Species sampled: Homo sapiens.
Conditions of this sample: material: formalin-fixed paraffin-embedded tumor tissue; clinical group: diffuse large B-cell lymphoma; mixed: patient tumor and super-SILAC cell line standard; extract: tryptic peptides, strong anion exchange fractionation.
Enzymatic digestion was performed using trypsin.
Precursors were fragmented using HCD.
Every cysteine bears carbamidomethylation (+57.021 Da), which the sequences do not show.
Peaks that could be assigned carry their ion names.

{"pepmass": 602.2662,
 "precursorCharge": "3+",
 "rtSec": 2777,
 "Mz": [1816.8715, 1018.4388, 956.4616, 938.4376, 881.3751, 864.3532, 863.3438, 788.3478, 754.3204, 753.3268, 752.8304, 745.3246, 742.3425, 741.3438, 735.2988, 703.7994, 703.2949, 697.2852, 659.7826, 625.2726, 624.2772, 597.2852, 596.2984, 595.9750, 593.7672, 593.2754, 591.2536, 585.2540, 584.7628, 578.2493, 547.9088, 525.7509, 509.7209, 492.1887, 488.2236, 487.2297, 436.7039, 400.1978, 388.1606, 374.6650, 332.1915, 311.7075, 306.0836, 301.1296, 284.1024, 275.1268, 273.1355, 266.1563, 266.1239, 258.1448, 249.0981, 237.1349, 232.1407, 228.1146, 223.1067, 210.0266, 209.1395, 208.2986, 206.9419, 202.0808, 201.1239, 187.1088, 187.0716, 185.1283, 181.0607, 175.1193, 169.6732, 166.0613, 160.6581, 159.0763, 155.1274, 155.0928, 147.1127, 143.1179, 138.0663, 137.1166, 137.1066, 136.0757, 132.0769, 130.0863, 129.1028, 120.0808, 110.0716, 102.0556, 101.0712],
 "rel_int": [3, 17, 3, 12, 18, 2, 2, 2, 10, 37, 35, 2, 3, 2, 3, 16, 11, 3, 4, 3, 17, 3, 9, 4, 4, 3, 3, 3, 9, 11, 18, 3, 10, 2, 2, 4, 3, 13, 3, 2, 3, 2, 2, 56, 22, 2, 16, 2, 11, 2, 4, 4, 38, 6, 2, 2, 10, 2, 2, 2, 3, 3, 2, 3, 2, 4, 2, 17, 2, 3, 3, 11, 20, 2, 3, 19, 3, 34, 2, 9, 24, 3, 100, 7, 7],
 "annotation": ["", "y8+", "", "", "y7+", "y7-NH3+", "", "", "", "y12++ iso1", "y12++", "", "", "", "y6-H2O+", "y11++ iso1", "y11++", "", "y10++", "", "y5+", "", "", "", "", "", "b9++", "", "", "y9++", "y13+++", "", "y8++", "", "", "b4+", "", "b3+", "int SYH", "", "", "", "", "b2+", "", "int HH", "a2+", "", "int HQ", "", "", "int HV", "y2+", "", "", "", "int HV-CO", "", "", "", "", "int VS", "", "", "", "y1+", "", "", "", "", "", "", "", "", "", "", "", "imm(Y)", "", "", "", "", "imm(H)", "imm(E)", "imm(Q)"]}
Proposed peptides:
1) YHVSYHHQEYNDGR (confidence 99%)
PTMs: none
Formula: C79H105N25O25
Monoisotopic mass: 1803.7713 Da
Error: +3.0 ppm
Matched intensity: 65%
Taxon: Homo sapiens